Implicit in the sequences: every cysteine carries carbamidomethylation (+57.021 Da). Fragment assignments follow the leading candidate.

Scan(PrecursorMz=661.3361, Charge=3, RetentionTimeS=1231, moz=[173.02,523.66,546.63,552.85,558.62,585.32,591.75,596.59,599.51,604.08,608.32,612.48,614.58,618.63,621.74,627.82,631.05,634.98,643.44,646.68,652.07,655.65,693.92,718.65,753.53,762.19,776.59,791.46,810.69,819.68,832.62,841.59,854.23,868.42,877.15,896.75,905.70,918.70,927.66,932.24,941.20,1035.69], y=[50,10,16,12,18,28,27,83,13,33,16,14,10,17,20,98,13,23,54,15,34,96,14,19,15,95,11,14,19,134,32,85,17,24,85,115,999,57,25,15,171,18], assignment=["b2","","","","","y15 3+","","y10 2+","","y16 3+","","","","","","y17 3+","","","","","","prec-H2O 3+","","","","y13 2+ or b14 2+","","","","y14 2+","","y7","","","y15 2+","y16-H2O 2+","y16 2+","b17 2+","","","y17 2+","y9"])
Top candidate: TAGDDSEDRPPKRPLAEK
Match probability: 99%
Formula: C82H136N26O31
Calculated monoisotopic mass: 1980.9865 Da
Precursor error: -0.0 ppm
Matched intensity: 81%
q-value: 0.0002
Neutral mass: 1980.986 Da
Residues whose order the peaks leave open: D5-D8, K12-E17

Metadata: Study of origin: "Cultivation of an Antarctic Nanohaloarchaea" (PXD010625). Recorded for this sample: run type: fraction series; organism: Candidatus Nanohaloarchaeum antarcticus with Halorubrum lacusprofundi (enrichment co-culture); material: cells (whole cell protein extract); extract: SDS-PAGE gel slice, in-gel trypsin digest; fraction: gel slice below 52 kDa. Digestion: trypsin. The mass spectrometer used for acquisition was Orbitrap Fusion Lumos. MS2 resolution: low (0.5 m/z tolerance).